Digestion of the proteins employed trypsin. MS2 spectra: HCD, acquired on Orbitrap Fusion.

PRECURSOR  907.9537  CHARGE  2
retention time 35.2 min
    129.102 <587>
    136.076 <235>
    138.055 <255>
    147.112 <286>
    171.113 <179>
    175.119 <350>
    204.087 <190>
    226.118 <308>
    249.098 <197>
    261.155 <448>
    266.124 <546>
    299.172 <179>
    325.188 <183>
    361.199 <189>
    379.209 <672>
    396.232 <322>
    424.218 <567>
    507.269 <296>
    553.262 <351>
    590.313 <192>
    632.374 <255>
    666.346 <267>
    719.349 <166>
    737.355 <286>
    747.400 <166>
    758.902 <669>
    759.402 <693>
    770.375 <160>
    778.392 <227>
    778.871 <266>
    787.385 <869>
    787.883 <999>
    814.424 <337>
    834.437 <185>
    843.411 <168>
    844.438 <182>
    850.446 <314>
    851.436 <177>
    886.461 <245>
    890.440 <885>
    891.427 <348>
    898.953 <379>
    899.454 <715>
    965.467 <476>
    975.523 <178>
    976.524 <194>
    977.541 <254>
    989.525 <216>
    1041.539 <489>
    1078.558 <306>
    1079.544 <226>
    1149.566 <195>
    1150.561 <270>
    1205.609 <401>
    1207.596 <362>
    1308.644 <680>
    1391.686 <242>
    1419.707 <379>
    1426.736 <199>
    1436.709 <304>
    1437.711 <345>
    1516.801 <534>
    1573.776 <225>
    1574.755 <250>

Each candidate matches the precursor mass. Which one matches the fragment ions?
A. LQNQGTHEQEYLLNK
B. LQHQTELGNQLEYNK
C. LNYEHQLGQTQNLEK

Which one? B, LQHQTELGNQLEYNK. Matches among the b and y ions: 5 for A, 18 for B and 2 for C.

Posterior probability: 99%
Annotated peaks: {"y1": 147.112, "y2": 261.155, "y3": 424.218, "y4": 553.262, "y5": 666.346, "y8": 965.467, "y9": 1078.558, "y10": 1207.596, "y11": 1308.644, "y12": 1436.709, "y13": 1573.776, "y13^2+": 787.385, "b3": 379.209, "b4": 507.269, "b6": 737.355, "b7": 850.446, "b10": 1149.566, "b12": 1391.686, "y1-18": 129.102, "y7-17": 891.427, "y13-17^2+": 778.871, "b3-18": 361.199, "b5-18": 590.313, "b6-18": 719.349, "b8-17": 890.440, "parent-18^2+": 898.953, "parent-17^2+": 899.454, "int(QH)": 266.124, "Y immonium": 136.076, "y13^2+ 13C": 787.883, "b10 13C": 1150.561, "y12 13C": 1437.711}
Probably mixed in: VAQPTITDNKDGTVTVR (2+, m/z 907.99): b2 171.113, y1 175.119, b3 299.172, y6 632.374, y7 747.400, y11 1205.609, y14 1516.801